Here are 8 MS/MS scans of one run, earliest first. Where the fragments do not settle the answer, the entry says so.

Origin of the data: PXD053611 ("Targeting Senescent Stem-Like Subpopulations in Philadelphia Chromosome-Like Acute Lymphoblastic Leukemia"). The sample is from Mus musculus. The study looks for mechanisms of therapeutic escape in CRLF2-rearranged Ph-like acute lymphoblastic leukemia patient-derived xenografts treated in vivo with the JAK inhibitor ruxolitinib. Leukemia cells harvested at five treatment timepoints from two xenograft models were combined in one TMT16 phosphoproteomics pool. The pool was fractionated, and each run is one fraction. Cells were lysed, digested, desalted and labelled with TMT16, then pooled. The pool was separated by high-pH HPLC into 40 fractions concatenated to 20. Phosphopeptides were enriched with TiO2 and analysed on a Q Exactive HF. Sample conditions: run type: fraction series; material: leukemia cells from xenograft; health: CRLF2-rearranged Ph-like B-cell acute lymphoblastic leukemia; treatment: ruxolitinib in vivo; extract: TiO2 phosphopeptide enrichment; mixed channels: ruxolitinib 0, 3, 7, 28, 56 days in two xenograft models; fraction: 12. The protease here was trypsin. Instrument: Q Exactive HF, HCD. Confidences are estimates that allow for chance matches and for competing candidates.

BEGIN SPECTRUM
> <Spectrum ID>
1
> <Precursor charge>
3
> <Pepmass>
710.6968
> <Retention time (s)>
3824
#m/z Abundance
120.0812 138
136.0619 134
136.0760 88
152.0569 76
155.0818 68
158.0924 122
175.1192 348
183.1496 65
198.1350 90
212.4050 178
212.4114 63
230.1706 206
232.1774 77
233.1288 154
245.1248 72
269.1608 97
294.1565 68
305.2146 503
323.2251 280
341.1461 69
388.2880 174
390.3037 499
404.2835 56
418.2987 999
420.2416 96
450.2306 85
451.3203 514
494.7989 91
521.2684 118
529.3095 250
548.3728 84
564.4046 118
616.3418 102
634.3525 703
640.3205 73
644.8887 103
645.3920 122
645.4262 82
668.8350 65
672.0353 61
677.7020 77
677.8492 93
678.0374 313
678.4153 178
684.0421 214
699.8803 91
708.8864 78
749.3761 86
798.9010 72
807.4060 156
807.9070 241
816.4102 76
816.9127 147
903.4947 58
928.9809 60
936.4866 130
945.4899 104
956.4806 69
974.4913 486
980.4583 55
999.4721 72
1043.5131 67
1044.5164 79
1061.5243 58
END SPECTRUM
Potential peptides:
- [+304.2071]-IPYPGRS[+79.9663]PQDLASTSR as its M+1 isotope	98%
Assigned peaks: y1 +R at 175.12, y4 +STS at 450.23, y5 +A at 521.27, y6 +L at 634.35, y7 +D at 749.38, y9 +PQ at 974.49, b1 +[+304.2071]-I at 418.30, b3 +PY at 678.42, b6++ +PGR at 494.80, y1-NH3 at 158.09, y2-NH3 at 245.12, y6-H2O at 616.34, y9-H2O at 956.48, y10-H3PO4 at 1043.51, y15-H3PO4++ at 807.41, b7-H3PO4++ at 529.31, a1 at 390.30, p-H3PO4+++ at 677.70, int PG at 155.08, int PQD at 341.15, immonium Y at 136.08, cleaved tag at 305.21, p-H3PO4+++ M+1 at 678.04, y15-H3PO4++ M+1 at 807.91, y10-H3PO4 M+1 at 1044.52

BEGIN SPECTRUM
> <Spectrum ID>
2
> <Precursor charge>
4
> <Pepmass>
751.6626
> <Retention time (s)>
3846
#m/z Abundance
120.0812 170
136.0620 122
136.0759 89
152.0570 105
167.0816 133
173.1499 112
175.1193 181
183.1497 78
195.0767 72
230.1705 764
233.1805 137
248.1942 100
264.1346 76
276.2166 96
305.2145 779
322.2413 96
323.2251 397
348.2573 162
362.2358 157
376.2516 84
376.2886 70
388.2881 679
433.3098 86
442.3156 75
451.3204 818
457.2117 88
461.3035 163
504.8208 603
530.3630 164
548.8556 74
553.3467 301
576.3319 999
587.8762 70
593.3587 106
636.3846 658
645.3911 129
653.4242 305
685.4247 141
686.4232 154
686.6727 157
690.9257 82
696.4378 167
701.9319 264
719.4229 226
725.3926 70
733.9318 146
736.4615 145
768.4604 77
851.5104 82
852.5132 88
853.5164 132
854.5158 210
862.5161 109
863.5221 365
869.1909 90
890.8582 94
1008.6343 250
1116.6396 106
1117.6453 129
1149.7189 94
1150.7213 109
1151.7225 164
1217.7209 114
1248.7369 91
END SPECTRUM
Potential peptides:
- [+304.2071]-GVDK[+304.2071]PPS[+79.9663]PS[+79.9663]PIEM[+15.9949]K[+304.2071]K[+304.2071] as its M+1 isotope	90%
- [+304.2071]-GVDK[+304.2071]PPS[+79.9663]PS[+79.9663]P[+15.9949]IEMK[+304.2071]K[+304.2071] as its M+1 isotope	5%
The site of the modification is ambiguous.
Assigned peaks (best match): y1 +K[+304.2071] at 451.32, y2++ +K[+304.2071] at 442.32, y6++ at 685.42, b1 +[+304.2071]-G at 362.24, b2 +V at 461.30, b3 +D at 576.33, b4 +K[+304.2071] at 1008.63, b4++ at 504.82, b5++ +P at 553.35, y6-CH4SO++ at 653.42, y8-H3PO4++ at 768.46, b6-NH3++ at 593.36, b7-H3PO4++ at 636.38, b8-NH3++ at 725.39, a2 at 433.31, int DK[+304.2071]P at 645.39, cleaved tag at 305.21

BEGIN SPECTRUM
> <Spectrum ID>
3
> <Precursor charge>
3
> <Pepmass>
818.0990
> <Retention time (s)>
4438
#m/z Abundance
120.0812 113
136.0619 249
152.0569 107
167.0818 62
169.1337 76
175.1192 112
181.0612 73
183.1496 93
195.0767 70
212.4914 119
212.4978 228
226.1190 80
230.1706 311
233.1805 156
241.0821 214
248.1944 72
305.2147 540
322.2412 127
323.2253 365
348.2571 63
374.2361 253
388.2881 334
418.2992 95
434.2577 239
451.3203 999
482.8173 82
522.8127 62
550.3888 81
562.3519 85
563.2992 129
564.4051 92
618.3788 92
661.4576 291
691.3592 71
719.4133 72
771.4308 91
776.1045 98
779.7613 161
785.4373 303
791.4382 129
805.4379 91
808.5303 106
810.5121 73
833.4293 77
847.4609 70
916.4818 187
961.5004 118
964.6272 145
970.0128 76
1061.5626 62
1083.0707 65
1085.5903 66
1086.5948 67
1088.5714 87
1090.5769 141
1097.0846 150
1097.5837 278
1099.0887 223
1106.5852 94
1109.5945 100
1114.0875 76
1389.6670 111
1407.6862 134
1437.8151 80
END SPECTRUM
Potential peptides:
- [+304.2071]-EEQRS[+79.9663]PFNDRFPLK[+304.2071] as its M+1 isotope	99%
Assigned peaks: y1 +K[+304.2071] at 451.32, y2 +L at 564.41, y3 +P at 661.46, y4 +F at 808.53, y5 +R at 964.63, y5++ at 482.82, y9 at 1437.82, y9++ at 719.41, b1 +[+304.2071]-E at 434.26, b2 +E at 563.30, b3 +Q at 691.36, b4 +R at 847.46, b5-H3PO4 at 916.48, b9-H3PO4 at 1389.67, immonium F at 120.08, cleaved tag at 305.21

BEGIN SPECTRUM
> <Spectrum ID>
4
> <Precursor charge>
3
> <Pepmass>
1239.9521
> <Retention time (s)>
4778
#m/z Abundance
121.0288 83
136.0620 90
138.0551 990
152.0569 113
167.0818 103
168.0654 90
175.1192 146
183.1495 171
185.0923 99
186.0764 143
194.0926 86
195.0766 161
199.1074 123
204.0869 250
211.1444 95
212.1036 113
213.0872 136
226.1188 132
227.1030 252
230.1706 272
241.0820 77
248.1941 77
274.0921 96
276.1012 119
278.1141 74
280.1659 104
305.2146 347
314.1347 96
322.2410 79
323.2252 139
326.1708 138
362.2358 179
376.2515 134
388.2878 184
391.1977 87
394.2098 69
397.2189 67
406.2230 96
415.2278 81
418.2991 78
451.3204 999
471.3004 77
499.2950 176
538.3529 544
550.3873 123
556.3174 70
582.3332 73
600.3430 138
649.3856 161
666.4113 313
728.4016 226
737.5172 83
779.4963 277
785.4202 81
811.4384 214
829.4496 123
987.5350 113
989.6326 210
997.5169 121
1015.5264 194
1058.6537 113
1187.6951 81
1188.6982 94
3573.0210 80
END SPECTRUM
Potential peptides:
- [+304.2071]-GHTQTWPDTSSPEVM[+15.9949]QTQVES[+79.9663]PLLQSK[+304.2071] as its M+2 isotope	90%
- [+304.2071]-GHTQTWPDTSS[+79.9663]PEVM[+15.9949]QTQVESPLLQSK[+304.2071] as its M+2 isotope	5%
The site of the modification is ambiguous.
Assigned peaks (best match): y1 +K[+304.2071] at 451.32, y2 +S at 538.35, y3 +Q at 666.41, y4 +L at 779.50, y6 +PL at 989.63, b1 +[+304.2071]-G at 362.24, b2 +H at 499.30, b3 +T at 600.34, b4 +Q at 728.40, b5 +T at 829.45, b5++ at 415.23, b6 +W at 1015.53, y3-NH3 at 649.39, y7-H3PO4 at 1058.65, y8-H3PO4 at 1187.70, b3-H2O at 582.33, b5-H2O at 811.44, b5-H2O++ at 406.22, b6-H2O at 997.52, a2 at 471.30, a6 at 987.54, int SP-H2O at 167.08, int PL-CO at 183.15, int SP at 185.09, int PE-CO at 199.11, int PL at 211.14, int PD at 213.09, int PE at 227.10, int M[+15.9949]Q at 276.10, int PDT at 314.13, int PEV at 326.17, cleaved tag at 305.21, y8-H3PO4 M+1 at 1188.70

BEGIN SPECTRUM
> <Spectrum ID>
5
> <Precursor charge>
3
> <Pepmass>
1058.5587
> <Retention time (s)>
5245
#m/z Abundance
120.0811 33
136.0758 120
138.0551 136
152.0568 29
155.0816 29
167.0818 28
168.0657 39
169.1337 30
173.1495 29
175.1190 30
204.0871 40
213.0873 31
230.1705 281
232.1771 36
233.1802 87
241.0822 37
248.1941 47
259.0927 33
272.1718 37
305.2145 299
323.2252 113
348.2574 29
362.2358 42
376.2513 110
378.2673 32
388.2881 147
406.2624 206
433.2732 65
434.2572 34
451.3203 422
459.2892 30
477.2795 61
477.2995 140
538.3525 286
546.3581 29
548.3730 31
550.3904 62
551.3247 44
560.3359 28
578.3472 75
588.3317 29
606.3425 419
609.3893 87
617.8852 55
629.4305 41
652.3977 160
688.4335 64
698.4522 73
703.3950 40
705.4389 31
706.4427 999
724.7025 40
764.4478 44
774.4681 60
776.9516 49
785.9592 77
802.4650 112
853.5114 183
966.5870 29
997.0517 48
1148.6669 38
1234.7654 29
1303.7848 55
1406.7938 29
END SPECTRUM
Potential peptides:
- [+304.2071]-TAEPVK[+304.2071]S[+79.9663]PTS[+79.9663]PTQNLFPASK[+304.2071] as its M+1 isotope	85%
- [+304.2071]-TAEPVK[+304.2071]S[+79.9663]PT[+79.9663]SPTQNLFPASK[+304.2071] as its M+1 isotope	10%
The site of the modification is ambiguous.
Assigned peaks (best match): y1 +K[+304.2071] at 451.32, y2 +S at 538.35, y3 +A at 609.39, y4 +P at 706.44, y5 +F at 853.51, y6 +L at 966.59, y10 at 1406.79, b1 +[+304.2071]-T at 406.26, b2 +A at 477.30, b3 +E at 606.34, b4 +P at 703.40, b5 +V at 802.47, b6 +K[+304.2071] at 1234.77, b6++ at 617.89, y4-H2O at 688.43, b2-H2O at 459.29, b3-H2O at 588.33, b7-H3PO4 at 1303.78, b7-H3PO4++ at 652.40, a1 at 378.27, a3 at 578.35, a5 at 774.47, int PVK[+304.2071] at 629.43, immonium F at 120.08, cleaved tag at 305.21

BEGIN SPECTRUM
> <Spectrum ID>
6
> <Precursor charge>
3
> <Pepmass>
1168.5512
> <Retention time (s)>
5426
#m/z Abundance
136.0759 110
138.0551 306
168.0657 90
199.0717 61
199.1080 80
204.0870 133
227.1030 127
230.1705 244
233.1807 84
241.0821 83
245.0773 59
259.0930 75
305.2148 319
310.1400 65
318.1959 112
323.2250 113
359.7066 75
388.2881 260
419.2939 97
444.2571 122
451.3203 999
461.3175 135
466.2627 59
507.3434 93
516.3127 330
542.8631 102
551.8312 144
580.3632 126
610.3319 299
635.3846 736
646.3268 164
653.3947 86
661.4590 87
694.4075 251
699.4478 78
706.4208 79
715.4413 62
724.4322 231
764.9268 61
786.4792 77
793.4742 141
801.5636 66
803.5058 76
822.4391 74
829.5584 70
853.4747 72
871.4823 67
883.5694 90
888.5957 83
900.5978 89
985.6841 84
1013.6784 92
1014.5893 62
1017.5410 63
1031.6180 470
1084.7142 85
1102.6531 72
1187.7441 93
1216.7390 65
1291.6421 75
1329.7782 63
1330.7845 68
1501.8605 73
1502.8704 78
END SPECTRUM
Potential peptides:
- [+304.2071]-RLAALALASSENSS[+79.9663]T[+79.9663]PEEC[+57.0215]EEVNEK[+304.2071] as its M+1 isotope	35%
- [+304.2071]-RLAALALASSENS[+79.9663]ST[+79.9663]PEEC[+57.0215]EEVNEK[+304.2071] as its M+1 isotope	25%
- [+304.2071]-RLAALALASSENS[+79.9663]S[+79.9663]TPEEC[+57.0215]EEVNEK[+304.2071] as its M+1 isotope	15%
- something else	25%
The site of the modification is ambiguous.
Assigned peaks (best match): y1 +K[+304.2071] at 451.32, y2 +E at 580.36, y3 +N at 694.41, y4 +V at 793.47, b1 +[+304.2071]-R at 461.32, b3++ +LA at 323.23, b5 +AL at 829.56, b6 +A at 900.60, b7 +L at 1013.68, b7++ at 507.34, b8 +A at 1084.71, b8++ at 542.86, b12 at 1501.86, b4-NH3 at 699.45, b6-NH3 at 883.57, a5 at 801.56, a7 at 985.68, cleaved tag at 305.21, b12 M+1 at 1502.87

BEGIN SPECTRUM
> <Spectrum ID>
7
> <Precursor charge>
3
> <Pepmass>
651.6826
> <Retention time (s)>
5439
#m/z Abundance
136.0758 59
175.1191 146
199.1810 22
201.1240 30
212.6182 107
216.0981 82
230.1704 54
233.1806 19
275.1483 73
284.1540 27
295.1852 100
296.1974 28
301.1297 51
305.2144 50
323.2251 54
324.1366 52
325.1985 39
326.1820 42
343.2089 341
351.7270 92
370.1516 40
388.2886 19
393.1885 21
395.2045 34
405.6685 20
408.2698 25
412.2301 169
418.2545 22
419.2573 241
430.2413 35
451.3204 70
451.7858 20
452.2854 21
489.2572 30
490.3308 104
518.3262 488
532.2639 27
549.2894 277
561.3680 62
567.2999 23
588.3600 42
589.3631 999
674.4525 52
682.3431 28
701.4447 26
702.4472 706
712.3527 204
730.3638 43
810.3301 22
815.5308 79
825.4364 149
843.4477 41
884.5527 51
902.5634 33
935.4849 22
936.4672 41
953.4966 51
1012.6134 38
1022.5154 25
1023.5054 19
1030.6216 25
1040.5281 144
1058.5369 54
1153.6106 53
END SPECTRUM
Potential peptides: no confident match

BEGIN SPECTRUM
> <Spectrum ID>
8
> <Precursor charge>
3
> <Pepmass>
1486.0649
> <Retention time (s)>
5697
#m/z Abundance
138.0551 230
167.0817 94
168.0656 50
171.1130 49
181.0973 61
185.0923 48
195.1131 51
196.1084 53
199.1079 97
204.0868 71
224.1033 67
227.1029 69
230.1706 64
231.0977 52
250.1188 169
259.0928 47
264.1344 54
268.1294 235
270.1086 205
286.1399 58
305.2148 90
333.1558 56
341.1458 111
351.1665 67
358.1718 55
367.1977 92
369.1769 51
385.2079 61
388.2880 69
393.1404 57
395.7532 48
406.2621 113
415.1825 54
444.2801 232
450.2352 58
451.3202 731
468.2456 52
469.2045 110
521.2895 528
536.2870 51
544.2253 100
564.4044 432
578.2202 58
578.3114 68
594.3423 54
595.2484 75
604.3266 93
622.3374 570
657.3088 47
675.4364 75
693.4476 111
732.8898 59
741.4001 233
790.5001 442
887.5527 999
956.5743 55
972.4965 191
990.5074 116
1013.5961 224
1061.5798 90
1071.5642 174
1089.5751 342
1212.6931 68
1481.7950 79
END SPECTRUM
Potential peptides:
- [+304.2071]-TDTVPNPQPNS[+79.9663]GTAPSTEEVQPEAPGEPPEEPPELK[+304.2071] as its M+2 isotope	20%
- [+304.2071]-TDTVPNPQPNSGTAPS[+79.9663]TEEVQPEAPGEPPEEPPELK[+304.2071] as its M+2 isotope	15%
- [+304.2071]-TDTVPNPQPNSGT[+79.9663]APSTEEVQPEAPGEPPEEPPELK[+304.2071] as its M+2 isotope	10%
- [+304.2071]-TDTVPNPQPNSGTAPST[+79.9663]EEVQPEAPGEPPEEPPELK[+304.2071] as its M+2 isotope	10%
- something else	45%
The site of the modification is ambiguous.
Assigned peaks (best match): y1 +K[+304.2071] at 451.32, y2 +L at 564.40, y3 +E at 693.45, y4 +P at 790.50, y4++ at 395.75, y5 +P at 887.55, y5++ at 444.28, b1 +[+304.2071]-T at 406.26, b2 +D at 521.29, b3 +T at 622.34, y3-H2O at 675.44, b3-H2O at 604.33, a3 at 594.34, int PS-H2O at 167.08, int PS at 185.09, int PP at 195.11, int PE-CO at 199.11, int PE at 227.10, int TE at 231.10, int EE at 259.09, int PST-H2O at 268.13, int PST at 286.14, int PSTE at 415.18, int PSTEE at 544.23, cleaved tag at 305.21